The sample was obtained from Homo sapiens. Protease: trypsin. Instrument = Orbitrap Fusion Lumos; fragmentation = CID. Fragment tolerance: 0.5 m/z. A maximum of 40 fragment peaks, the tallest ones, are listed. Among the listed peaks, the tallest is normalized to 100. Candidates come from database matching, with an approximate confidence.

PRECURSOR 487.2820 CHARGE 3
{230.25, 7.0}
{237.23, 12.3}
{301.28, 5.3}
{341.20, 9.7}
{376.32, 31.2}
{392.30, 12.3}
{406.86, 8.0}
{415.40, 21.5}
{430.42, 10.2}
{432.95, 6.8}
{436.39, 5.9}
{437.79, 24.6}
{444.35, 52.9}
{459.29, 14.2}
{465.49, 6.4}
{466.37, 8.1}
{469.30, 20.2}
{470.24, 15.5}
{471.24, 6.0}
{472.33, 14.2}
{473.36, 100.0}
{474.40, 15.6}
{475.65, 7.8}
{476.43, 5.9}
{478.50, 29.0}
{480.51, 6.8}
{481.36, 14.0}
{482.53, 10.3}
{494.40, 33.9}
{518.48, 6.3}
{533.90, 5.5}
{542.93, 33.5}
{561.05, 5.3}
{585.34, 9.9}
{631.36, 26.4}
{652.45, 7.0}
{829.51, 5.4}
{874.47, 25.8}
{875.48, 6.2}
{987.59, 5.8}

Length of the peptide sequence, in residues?
8 residues.

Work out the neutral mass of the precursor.
In daltons, 1458.824, from (m/z − 1.00728) × 3.

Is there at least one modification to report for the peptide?
Yes. What should be reported: a TMT 6/10/11-plex tag on the N-terminus, carbamidomethylation on C4 and a TMT 6/10/11-plex tag on K8.

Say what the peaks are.
237.23 y_2²⁺, 376.32 y_1, 437.79 b_5²⁺, 444.35 a_2, 472.33 b_2, 473.36 y_2, 474.40 y_2+i, 481.36 precursor-H2O³⁺, 494.40 b_6²⁺, 533.90 b_7-H2O²⁺, 542.93 b_7²⁺, 585.34 b_3, 874.47 b_5, 987.59 b_6

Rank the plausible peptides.
[TMT6plex]-NQLC[Carbamidomethyl]EIPK[TMT6plex] (99%)

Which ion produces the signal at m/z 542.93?
m/z 542.93 is labelled b_7²⁺, which refers to the first 7 residues (NQLCEIP), charge 2+.

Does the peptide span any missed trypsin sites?
Zero.